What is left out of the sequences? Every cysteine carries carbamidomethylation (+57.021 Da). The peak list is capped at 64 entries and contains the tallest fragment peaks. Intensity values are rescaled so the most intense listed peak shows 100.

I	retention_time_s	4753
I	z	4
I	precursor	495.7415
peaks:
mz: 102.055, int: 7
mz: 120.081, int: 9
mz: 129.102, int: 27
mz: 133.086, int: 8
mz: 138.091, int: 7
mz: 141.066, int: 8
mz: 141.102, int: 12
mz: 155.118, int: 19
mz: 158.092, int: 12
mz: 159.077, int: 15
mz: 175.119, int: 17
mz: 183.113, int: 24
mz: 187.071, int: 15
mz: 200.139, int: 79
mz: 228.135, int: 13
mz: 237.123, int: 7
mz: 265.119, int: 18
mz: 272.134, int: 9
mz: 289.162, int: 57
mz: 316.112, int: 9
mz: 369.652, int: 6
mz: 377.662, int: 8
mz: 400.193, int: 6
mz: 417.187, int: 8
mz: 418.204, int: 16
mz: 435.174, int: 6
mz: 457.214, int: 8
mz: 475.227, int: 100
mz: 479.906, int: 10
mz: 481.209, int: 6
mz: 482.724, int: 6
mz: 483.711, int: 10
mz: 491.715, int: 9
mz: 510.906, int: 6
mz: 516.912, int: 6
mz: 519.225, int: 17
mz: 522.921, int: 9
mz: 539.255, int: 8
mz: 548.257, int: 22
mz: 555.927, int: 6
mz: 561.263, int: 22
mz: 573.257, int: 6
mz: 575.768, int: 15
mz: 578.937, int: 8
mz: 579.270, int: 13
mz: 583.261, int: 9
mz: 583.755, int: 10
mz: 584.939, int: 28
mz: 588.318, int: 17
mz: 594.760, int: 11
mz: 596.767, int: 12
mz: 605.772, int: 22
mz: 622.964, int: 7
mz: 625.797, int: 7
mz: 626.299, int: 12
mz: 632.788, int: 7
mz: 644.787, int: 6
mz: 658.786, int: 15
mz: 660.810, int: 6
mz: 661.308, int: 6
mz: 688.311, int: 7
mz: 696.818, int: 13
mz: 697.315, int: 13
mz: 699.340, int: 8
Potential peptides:
- NLADEVKDLLDQIGEGGR plus a potassium ion in place of a proton (+37.956 Da), site not determined | strong
Annotation: 175.119 is y1; 289.162 is y3; 418.204 is y4; 475.227 is y5; 588.318 is y6; 435.174 is y8 2+; 491.715 is y9 2+; 548.257 is y10 2+; 605.772 is y11 2+; 479.906 is y13 3+; 522.921 is y14 3+; 561.263 is y15 3+; 584.939 is y16 3+; 228.135 is b2; 632.788 is b11 2+; 696.818 is b12 2+; 158.092 is y1-NH3; 272.134 is y3-NH3; 400.193 is y4-H2O; 457.214 is y5-H2O; 699.340 is y7-NH3; 482.724 is y9-H2O 2+; 539.255 is y10-H2O 2+; 596.767 is y11-H2O 2+; 660.810 is y12-H2O 2+; 661.308 is y12-NH3 2+; 688.311 is b12-NH3 2+; 200.139 is a2; 159.077 is int(AD-CO); 187.071 is int(AD); 316.112 is int(ADE); 102.055 is Imm-E; 697.315 is b12 2+ iso1

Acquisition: Peptides were produced with trypsin as the protease. Fragmentation by HCD; spectra measured on Q Exactive Plus.